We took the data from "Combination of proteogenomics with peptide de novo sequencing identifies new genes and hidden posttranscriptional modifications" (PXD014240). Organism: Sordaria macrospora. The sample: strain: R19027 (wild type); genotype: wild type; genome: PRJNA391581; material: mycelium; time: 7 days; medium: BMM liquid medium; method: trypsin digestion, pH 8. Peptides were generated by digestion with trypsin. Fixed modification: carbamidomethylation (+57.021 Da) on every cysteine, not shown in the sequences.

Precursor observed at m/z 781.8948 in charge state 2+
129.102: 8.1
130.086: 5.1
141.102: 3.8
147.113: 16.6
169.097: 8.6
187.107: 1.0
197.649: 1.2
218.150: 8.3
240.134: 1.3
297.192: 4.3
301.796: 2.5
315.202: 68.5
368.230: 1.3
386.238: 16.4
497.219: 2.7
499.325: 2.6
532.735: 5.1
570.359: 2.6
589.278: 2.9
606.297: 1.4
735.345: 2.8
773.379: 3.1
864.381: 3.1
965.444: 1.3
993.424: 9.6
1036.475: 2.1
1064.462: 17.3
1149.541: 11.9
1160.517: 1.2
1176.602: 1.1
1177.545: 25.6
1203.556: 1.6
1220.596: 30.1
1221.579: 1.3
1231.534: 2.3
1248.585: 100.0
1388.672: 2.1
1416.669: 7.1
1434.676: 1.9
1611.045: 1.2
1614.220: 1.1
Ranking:
1) RYGTQEEEALAPAK: confident, 99%
PTMs: none
Molecular formula: C67H107N19O24
Theoretical neutral mass: 1561.7736 Da
Precursor error: +0.9 ppm
Explained intensity: 92%
Cleavages seen: 9 of 13
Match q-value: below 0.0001
Protein: aspartate--tRNA ligase (SMACR_03897, A0A8S8ZSB5)
Position in protein: 88-101
Neutral mass: 1561.775 Da
Order not fixed by the main ion series: R1-Q5
Fragment annotation:
129.102: 8.1 [y1-H2O]
130.086: 5.1 [y1-NH3]
141.102: 3.8 [int(AP-CO)]
147.113: 16.6 [y1]
169.097: 8.6 [int(AP)]
187.107: 1.0 [none]
197.649: 1.2 [none]
218.150: 8.3 [y2]
240.134: 1.3 [int(APA)]
297.192: 4.3 [y3-H2O]
301.796: 2.5 [none]
315.202: 68.5 [y3]
368.230: 1.3 [y4-H2O]
386.238: 16.4 [y4]
497.219: 2.7 [b8(2+)]
499.325: 2.6 [y5]
532.735: 5.1 [b9(2+)]
570.359: 2.6 [y6]
589.278: 2.9 [b10(2+)]
606.297: 1.4 [b5]
735.345: 2.8 [b6]
773.379: 3.1 [p-NH3(2+)]
864.381: 3.1 [b7]
965.444: 1.3 [none]
993.424: 9.6 [b8]
1036.475: 2.1 [none]
1064.462: 17.3 [b9]
1149.541: 11.9 [none]
1160.517: 1.2 [b10-NH3]
1176.602: 1.1 [none]
1177.545: 25.6 [b10]
1203.556: 1.6 [none]
1220.596: 30.1 [a11]
1221.579: 1.3 [none]
1231.534: 2.3 [none]
1248.585: 100.0 [b11]
1388.672: 2.1 [y13-H2O]
1416.669: 7.1 [b13]
1434.676: 1.9 [none]
1611.045: 1.2 [none]
1614.220: 1.1 [none]